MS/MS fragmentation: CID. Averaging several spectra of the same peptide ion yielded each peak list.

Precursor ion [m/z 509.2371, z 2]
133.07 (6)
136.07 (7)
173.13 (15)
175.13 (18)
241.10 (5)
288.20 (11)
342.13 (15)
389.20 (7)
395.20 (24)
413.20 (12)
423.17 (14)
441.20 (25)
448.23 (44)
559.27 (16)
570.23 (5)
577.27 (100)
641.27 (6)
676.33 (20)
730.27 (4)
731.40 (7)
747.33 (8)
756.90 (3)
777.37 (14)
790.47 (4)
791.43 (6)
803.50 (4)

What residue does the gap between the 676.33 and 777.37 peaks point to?
Spacing 101.04 -> threonine (T), residue mass 101.05.

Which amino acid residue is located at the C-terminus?
That is arginine (R).

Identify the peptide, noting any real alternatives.
* Q[Gln->pyro-Glu]ETVEC[Carbamidomethyl]LR (99%)

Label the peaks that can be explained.
288.20 y2, 342.13 b3, 389.20 y6(2+), 413.20 a4, 441.20 b4, 448.23 y3, 559.27 y4-H2O, 570.23 b5, 577.27 y4, 676.33 y5, 730.27 b6, 777.37 y6

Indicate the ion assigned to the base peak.
For m/z 577.27, the assignment is y4: the last 4 residues (ECLR), charge 1+.